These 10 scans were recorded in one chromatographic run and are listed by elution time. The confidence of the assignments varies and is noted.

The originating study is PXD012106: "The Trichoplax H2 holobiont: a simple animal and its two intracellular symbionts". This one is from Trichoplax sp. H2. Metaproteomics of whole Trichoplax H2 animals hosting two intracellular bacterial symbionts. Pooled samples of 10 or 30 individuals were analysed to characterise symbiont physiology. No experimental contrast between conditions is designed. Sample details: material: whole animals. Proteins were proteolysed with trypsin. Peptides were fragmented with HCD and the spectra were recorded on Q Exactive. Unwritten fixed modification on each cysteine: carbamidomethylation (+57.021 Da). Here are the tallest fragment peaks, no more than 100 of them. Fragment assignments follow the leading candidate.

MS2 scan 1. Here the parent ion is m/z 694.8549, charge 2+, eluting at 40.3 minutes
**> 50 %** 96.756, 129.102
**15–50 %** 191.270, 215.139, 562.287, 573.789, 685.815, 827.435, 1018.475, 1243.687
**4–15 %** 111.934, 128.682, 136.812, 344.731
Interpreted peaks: none
Best candidate: no peptide assigned

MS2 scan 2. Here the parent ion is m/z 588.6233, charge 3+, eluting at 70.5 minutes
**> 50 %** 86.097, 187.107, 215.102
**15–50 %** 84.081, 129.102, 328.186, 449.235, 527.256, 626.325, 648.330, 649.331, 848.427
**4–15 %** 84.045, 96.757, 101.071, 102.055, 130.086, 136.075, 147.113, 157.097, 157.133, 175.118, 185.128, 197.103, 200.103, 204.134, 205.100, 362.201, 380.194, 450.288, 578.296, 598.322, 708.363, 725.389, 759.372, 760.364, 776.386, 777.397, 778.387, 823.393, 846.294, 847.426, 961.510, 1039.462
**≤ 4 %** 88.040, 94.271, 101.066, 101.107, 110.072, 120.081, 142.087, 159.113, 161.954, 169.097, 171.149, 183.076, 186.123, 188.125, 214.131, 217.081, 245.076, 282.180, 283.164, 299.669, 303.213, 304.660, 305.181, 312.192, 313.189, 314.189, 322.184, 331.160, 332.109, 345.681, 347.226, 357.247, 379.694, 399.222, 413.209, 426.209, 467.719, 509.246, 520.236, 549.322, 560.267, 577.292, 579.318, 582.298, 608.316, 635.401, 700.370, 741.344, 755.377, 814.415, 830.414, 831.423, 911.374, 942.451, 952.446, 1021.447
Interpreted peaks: 147.11 -> y1 | 303.21 -> y2 | 450.29 -> y3 | 579.32 -> y4 | 708.36 -> y5 | 823.39 -> y6 | 952.45 -> y7 | 1039.46 -> y8 | 520.24 -> y8^2+ | 214.13 -> b2 | 426.21 -> b4 | 527.26 -> b5 | 626.33 -> b6 | 725.39 -> b7 | 129.10 -> y1-H2O | 130.09 -> y1-NH3 | 345.68 -> y5-H2O^2+ | 467.72 -> y7-H2O^2+ | 1021.45 -> y8-H2O | 197.10 -> b2-NH3 | 509.25 -> b5-H2O | 608.32 -> b6-H2O | 304.66 -> b6-H2O^2+ | 84.05 -> imm E-H2O | 84.08 -> imm K-NH3 | 88.04 -> imm D | 101.11 -> imm K | 102.06 -> imm E | 120.08 -> imm F
Best candidate: GRPDTVVSEDEEFRK
Probability: 99%
Probably co-isolated: DVIAQAQSGTGK, charge 2, m/z 587.81; its peaks: 204.13 -> y2 | 215.10 -> b2 | 305.18 -> y3 | 328.19 -> b3 | 362.20 -> y4 | 399.22 -> b4 | 449.24 -> y5 | 577.29 -> y6 | 598.32 -> b6 | 648.33 -> y7 | 776.39 -> y8 | 847.43 -> y9

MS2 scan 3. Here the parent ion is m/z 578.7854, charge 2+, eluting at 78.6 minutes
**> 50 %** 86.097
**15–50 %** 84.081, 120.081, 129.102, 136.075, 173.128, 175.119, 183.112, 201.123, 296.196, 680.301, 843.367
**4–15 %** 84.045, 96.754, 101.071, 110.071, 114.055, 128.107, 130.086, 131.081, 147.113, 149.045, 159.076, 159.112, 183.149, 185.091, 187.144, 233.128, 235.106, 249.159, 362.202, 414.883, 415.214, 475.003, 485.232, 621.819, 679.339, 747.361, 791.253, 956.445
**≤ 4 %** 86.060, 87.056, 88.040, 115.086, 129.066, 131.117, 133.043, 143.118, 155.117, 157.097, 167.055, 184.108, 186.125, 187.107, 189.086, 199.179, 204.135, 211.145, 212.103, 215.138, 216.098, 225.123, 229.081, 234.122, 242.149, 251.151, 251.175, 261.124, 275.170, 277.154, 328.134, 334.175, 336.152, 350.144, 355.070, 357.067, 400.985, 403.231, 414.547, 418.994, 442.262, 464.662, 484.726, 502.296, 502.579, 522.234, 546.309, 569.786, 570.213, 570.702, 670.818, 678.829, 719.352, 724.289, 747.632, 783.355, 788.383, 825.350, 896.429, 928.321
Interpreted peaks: 147.11 -> y1 | 204.14 -> y2 | 275.17 -> y3 | 362.20 -> y4 | 522.23 -> y5 | 680.30 -> y7 | 843.37 -> y8 | 956.45 -> y9 | 201.12 -> b2 | 129.10 -> y1-H2O | 130.09 -> y1-NH3 | 186.13 -> y2-H2O | 187.11 -> y2-NH3 | 825.35 -> y8-H2O | 183.11 -> b2-H2O | 296.20 -> b3-H2O | 173.13 -> a2 | 569.79 -> p-H2O^2+ | 101.07 -> int. AG-CO | 129.07 -> int. AG | 131.08 -> int. GT-CO | 159.08 -> int. GT | 187.14 -> int. TL-CO | 215.14 -> int. TL | 216.10 -> int. SAG | 249.16 -> int. LY-CO | 277.15 -> int. LY | 334.18 -> int. LYG | 84.08 -> imm K-NH3 | 86.10 -> imm L/I | 133.04 -> imm C(cam) | 136.08 -> imm Y
Best candidate: VTLYGTCSAGK
Probability: 99%

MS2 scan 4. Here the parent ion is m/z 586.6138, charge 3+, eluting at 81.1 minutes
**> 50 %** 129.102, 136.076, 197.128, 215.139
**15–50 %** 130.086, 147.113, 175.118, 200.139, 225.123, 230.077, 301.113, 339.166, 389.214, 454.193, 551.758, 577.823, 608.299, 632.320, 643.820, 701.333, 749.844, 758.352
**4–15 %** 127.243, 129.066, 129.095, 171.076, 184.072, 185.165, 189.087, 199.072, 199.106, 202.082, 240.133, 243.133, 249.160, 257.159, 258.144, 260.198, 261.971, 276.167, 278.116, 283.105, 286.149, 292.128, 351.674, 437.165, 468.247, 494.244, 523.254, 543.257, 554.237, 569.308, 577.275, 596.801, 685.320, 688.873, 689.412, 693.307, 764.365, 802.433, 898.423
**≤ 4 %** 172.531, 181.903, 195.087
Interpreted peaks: 147.11 -> y1 | 389.21 -> y3 | 351.67 -> y6^2+ | 494.24 -> y8^2+ | 551.76 -> y9^2+ | 608.30 -> y10^2+ | 643.82 -> y11^2+ | 701.33 -> y12^2+ | 758.35 -> y13^2+ | 243.13 -> b2 | 577.28 -> b10^2+ | 685.32 -> b12^2+ | 129.10 -> y1-H2O | 130.09 -> y1-NH3 | 257.16 -> y2-H2O | 258.14 -> y2-NH3 | 749.84 -> y13-NH3^2+ | 225.12 -> b2-H2O | 339.17 -> b3-H2O | 454.19 -> b4-H2O | 215.14 -> a2 | 199.11 -> int. PT | 202.08 -> int. ND-CO | 230.08 -> int. ND | 286.15 -> int. RE | 301.11 -> int. NDA
Best candidate: ELNDALDREPTDNQK
Probability: 99%

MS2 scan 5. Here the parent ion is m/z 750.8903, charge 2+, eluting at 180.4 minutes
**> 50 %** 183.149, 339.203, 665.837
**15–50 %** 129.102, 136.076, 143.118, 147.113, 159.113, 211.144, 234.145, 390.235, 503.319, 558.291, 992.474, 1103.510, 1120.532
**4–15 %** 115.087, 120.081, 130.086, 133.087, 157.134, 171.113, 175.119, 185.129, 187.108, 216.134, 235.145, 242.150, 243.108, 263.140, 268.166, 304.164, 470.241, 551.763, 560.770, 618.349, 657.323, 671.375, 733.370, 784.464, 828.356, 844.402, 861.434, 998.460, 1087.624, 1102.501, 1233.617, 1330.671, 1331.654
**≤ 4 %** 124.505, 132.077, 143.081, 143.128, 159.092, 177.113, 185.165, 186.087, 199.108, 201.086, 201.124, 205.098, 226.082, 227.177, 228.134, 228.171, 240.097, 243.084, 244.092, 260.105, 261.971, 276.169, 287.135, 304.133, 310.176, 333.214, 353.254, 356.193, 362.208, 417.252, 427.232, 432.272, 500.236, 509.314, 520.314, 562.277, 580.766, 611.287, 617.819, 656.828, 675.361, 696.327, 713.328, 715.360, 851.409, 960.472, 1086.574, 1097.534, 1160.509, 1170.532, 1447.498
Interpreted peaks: 175.12 -> y1 | 304.16 -> y2 | 992.47 -> y8 | 1233.62 -> y11 | 1330.67 -> y12 | 665.84 -> y12^2+ | 171.11 -> b2 | 268.17 -> b3 | 339.20 -> b4 | 509.31 -> b6 | 287.14 -> y2-NH3 | 656.83 -> y12-H2O^2+ | 657.32 -> y12-NH3^2+ | 143.12 -> a2 | 242.15 -> int. AGL
Best candidate: GLPAGLAEVEM[+15.9949]IER
Probability: 99%

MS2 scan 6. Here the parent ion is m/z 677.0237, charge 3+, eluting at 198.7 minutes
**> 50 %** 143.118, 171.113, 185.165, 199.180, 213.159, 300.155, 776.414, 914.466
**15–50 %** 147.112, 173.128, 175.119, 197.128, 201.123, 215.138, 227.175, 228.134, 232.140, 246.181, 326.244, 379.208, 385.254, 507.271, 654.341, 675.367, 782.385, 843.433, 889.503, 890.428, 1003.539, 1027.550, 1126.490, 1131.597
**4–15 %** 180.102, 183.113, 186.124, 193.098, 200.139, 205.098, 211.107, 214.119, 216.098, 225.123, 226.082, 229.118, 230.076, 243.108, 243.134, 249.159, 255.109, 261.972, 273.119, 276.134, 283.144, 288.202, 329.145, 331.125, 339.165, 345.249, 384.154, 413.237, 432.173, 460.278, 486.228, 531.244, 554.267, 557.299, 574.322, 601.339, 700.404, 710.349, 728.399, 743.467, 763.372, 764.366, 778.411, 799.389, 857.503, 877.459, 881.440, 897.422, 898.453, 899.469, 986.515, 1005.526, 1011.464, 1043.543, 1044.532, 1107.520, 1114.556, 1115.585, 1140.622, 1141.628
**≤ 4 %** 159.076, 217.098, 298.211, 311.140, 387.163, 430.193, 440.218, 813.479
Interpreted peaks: 147.11 -> y1 | 246.18 -> y2 | 345.25 -> y3 | 173.13 -> y3^2+ | 460.28 -> y4 | 574.32 -> y5 | 675.37 -> y6 | 776.41 -> y7 | 889.50 -> y8 | 1003.54 -> y9 | 1131.60 -> y10 | 171.11 -> b2 | 300.16 -> b3 | 413.24 -> b4 | 799.39 -> b8 | 898.45 -> b9 | 986.52 -> y9-NH3 | 881.44 -> b9-NH3 | 143.12 -> a2 | 255.11 -> int. NGT-H2O | 273.12 -> int. NGT | 329.15 -> int. NDV | 331.13 -> int. TND | 387.16 -> int. NGTN | 430.19 -> int. TNDV | 432.17 -> int. TTND
Best candidate: AVEINGTNVQNLTTNDVVK
Probability: 99%

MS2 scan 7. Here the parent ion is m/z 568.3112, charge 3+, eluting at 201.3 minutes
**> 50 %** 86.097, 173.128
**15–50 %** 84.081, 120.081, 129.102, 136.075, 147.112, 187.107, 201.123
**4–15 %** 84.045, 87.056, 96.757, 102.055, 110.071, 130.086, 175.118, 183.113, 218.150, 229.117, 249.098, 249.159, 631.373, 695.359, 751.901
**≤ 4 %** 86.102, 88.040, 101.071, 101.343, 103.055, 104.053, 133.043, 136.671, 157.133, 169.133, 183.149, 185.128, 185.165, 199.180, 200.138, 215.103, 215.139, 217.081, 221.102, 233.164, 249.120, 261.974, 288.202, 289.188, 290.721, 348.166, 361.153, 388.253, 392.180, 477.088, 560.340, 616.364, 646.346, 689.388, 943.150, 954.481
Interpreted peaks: 147.11 -> y1 | 218.15 -> y2 | 289.19 -> y3 | 388.25 -> y4 | 616.36 -> y6 | 695.36 -> y13^2+ | 751.90 -> y14^2+ | 201.12 -> b2 | 129.10 -> y1-H2O | 130.09 -> y1-NH3 | 200.14 -> y2-H2O | 183.11 -> b2-H2O | 173.13 -> a2 | 187.11 -> int. DV-CO | 215.10 -> int. DV | 217.08 -> int. SE | 229.12 -> int. LD | 84.05 -> imm E-H2O | 84.08 -> imm K-NH3 | 86.10 -> imm L/I | 87.06 -> imm N | 88.04 -> imm D | 102.06 -> imm E
Best candidate: SLLSESDKNILDVAAK
Probability: 90%

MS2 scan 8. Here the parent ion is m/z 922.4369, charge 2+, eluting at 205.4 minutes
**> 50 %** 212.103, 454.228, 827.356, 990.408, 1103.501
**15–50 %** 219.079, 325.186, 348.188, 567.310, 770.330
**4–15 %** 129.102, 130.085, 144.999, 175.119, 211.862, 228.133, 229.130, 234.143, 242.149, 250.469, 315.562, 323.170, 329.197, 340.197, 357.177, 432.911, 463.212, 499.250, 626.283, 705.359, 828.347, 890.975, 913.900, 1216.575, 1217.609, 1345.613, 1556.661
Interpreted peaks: 234.14 -> y2 | 348.19 -> y3 | 463.21 -> y4 | 626.28 -> y5 | 770.33 -> y7 | 827.36 -> y8 | 990.41 -> y9 | 1103.50 -> y10 | 1216.58 -> y11 | 1345.61 -> y12 | 499.25 -> b5 | 129.10 -> y1-H2O | 130.09 -> y1-NH3 | 212.10 -> int. PN | 228.13 -> int. NL | 325.19 -> int. PNL | 357.18 -> int. NLE | 454.23 -> int. PNLE | 567.31 -> int. PNLEI
Best candidate: SSPNLEIIYGGSYDNSK
Probability: 99%

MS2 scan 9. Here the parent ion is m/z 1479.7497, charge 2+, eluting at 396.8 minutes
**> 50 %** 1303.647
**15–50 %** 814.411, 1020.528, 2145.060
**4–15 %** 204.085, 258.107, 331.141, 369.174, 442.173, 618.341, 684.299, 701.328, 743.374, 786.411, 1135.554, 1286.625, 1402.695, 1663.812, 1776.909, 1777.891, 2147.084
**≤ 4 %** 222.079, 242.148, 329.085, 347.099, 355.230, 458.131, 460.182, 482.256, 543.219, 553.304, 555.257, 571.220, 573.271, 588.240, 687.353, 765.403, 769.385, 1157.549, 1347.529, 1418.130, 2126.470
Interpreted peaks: 618.34 -> y6 | 765.40 -> y7 | 1020.53 -> y10 | 1135.55 -> y11 | 1303.65 -> y13 | 1402.70 -> y14 | 1663.81 -> y16 | 1776.91 -> y17 | 2145.06 -> y21 | 355.23 -> b3 | 701.33 -> b6 | 814.41 -> b7 | 1286.63 -> y13-NH3 | 684.30 -> b6-NH3 | 786.41 -> a7 | 242.15 -> int. LQ | 258.11 -> int. QE | 331.14 -> int. CGL | 347.10 -> int. ECG | 369.17 -> int. PDGV | 460.18 -> int. ECGL | 482.26 -> int. PDGVI
Best candidate: ILQECGLPDGVINFVPADGPTFGDTVVK
Probability: 90%

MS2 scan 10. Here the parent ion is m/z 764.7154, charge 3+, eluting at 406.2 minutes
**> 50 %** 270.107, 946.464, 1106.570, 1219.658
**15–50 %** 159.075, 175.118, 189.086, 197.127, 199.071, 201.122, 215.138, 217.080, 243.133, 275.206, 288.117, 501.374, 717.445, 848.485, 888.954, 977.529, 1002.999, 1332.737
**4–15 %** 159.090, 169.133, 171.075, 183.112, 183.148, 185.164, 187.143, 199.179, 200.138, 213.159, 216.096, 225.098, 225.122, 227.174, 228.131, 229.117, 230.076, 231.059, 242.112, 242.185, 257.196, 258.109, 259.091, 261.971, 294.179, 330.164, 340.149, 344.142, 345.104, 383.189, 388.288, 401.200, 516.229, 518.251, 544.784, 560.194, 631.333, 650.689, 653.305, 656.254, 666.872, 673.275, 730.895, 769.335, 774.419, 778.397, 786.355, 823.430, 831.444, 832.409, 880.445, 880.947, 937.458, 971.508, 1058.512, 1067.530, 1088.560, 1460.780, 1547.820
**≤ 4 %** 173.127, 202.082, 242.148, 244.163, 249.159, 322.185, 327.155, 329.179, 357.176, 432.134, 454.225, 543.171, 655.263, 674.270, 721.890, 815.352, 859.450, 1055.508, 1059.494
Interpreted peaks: 275.21 -> y2 | 388.29 -> y3 | 501.37 -> y4 | 717.45 -> y6 | 848.49 -> y7 | 977.53 -> y8 | 1106.57 -> y9 | 1219.66 -> y10 | 1332.74 -> y11 | 666.87 -> y11^2+ | 1460.78 -> y12 | 730.90 -> y12^2+ | 1547.82 -> y13 | 774.42 -> y13^2+ | 831.44 -> y14^2+ | 888.95 -> y15^2+ | 946.46 -> y16^2+ | 1003.00 -> y17^2+ | 1067.53 -> y18^2+ | 159.08 -> b2 | 288.12 -> b3 | 401.20 -> b4 | 516.23 -> b5 | 257.20 -> y2-H2O | 1088.56 -> y9-H2O | 544.78 -> y9-H2O^2+ | 721.89 -> y12-H2O^2+ | 880.45 -> y15-NH3^2+ | 937.46 -> y16-H2O^2+ | 1058.51 -> y18-H2O^2+ | 270.11 -> b3-H2O | 383.19 -> b4-H2O | 189.09 -> int. SE-CO | 199.07 -> int. SE-H2O | 199.18 -> int. LL-CO | 201.12 -> int. LD-CO | 202.08 -> int. NS | 215.14 -> int. EL-CO | 216.10 -> int. SQ | 217.08 -> int. SE | 225.12 -> int. EL-H2O | 227.17 -> int. LL | 229.12 -> int. LD | 230.08 -> int. DN | 231.06 -> int. DD | 242.15 -> int. QL | 242.19 -> int. IK | 243.13 -> int. EL | 259.09 -> int. EE | 329.18 -> int. SQL | 330.16 -> int. SEL | 344.14 -> int. LDD | 345.10 -> int. DDN | 432.13 -> int. DDNS | 880.95 -> y15-NH3^2+ isotope
Best candidate: ASELDDNSQLLEEMSELIKK
Probability: 99%